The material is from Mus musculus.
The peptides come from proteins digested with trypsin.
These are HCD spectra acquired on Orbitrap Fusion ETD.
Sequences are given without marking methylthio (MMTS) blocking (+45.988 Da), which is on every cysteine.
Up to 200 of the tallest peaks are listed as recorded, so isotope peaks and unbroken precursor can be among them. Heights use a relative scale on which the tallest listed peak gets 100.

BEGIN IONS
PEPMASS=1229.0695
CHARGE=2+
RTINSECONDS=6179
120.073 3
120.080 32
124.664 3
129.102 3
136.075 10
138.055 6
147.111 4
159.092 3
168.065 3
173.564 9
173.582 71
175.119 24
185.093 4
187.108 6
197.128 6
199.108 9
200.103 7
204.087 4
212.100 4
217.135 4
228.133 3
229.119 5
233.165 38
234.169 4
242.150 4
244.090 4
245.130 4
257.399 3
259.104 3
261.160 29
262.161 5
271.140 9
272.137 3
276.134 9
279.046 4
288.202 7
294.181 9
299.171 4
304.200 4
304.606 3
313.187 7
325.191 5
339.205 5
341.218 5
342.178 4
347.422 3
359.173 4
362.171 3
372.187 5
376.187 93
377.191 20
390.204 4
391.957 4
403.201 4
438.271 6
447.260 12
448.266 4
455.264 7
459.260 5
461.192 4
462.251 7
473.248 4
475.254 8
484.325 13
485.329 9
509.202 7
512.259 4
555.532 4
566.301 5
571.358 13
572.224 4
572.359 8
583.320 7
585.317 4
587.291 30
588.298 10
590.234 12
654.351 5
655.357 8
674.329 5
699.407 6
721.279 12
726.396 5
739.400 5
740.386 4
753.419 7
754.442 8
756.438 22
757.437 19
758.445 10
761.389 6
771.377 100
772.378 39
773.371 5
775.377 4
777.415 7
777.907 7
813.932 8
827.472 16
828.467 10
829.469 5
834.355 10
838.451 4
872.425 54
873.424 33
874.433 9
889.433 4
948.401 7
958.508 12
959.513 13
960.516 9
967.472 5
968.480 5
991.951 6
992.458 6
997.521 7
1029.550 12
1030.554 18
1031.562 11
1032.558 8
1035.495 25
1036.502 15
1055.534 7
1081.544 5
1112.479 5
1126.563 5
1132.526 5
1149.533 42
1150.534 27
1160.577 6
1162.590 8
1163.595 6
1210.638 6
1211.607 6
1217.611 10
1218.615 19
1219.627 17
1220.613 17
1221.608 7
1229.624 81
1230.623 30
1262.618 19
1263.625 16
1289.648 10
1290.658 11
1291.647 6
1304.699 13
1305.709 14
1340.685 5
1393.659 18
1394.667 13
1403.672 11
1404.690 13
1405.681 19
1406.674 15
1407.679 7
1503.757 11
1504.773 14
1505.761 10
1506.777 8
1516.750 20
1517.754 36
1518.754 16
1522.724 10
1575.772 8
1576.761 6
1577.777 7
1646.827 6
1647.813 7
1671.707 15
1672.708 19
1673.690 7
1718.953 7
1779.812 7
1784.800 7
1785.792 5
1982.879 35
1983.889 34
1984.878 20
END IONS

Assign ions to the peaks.
120.080 = imm F, 136.075 = imm Y, 175.119 = y1, 185.093 = PS internal, 197.128 = VP internal, 199.108 = PT internal, 229.119 = ID internal, 233.165 = a2, 234.169 = a2 M+1, 261.160 = b2, 262.161 = b2 M+1, 272.137 = y2-NH3, 279.046 = CE internal, 359.173 = MLN internal, 362.171 = YTP internal, 376.187 = b3, 377.191 = b3 M+1, 403.201 = y3, 447.260 = a4, 448.266 = a4 M+1, 461.192 = PTLC internal, 475.254 = b4, 587.291 = y5, 588.298 = y5 M+1, 590.234 = PTLCE internal, 655.357 = b6-H2O, 674.329 = y6, 721.279 = PTLCEM internal, 771.377 = y7, 772.378 = y7 M+1, 872.425 = y8, 873.424 = y8 M+1, 874.433 = y8 M+2, 991.951 = y17^2, 992.458 = y17^2 M+1, 1035.495 = y9, 1036.502 = y9 M+1, 1132.526 = y10-NH3, 1149.533 = y10, 1150.534 = y10 M+1, 1262.618 = y11, 1263.625 = y11 M+1, 1393.659 = y12, 1394.667 = y12 M+1, 1522.724 = y13, 1671.707 = y14, 1672.708 = y14 M+1, 1784.800 = y15, 1785.792 = y15 M+1, 1982.879 = y17, 1983.889 = y17 M+1, 1984.878 = y17 M+2

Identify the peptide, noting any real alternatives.
FIDVPTLCEMLNYTPSPSNNR [confident]
Further peaks fit a co-eluting peptide: AQAALQAVNSVQSGNLALAASAAAVDAGMAMAGQSPVLR (3+), giving 200.103 = b2, 271.140 = b3, 288.202 = y2, 342.178 = b4, 455.264 = b5, 484.325 = y4, 571.358 = y5, 583.320 = b6, 756.438 = y7, 827.472 = y8, 1029.550 = y10, 1217.611 = y12